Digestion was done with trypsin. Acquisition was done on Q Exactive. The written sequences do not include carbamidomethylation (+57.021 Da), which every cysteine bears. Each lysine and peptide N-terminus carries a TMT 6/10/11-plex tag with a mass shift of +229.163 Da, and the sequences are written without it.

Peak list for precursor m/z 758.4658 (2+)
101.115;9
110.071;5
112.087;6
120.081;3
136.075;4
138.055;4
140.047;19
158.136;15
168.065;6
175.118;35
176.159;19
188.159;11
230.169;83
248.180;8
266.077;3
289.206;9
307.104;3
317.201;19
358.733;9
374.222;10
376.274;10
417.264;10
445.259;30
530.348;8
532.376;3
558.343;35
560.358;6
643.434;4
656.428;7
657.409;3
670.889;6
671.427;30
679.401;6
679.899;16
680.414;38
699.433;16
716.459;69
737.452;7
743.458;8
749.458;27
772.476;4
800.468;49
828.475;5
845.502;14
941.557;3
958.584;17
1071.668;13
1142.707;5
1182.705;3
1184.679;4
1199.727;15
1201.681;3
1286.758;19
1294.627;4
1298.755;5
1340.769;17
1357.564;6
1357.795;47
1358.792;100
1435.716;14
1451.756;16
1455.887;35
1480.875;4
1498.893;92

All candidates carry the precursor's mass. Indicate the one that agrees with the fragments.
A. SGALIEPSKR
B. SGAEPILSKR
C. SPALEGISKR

Candidate A: SGALIEPSKR. The b and y ions that match come to 14 for A, 8 for B and 4 for C.

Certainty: high, 99%
Fragment annotation:
y1	175.118
y2	532.376
y4	716.459
y5	845.502
y6	958.584
y7	1071.668
y8	1142.707
y9	1199.727
b1	317.201
b2	374.222
b3	445.259
b4	558.343
b5	671.427
b6	800.468
y4-17	699.433
y5-17	828.475
y6-17	941.557
y9-17	1182.705
a1	289.206
a3	417.264
a4	530.348
a5	643.434
a6	772.476
parent-18^2	749.458
imm R-17	112.087
intact tag	230.169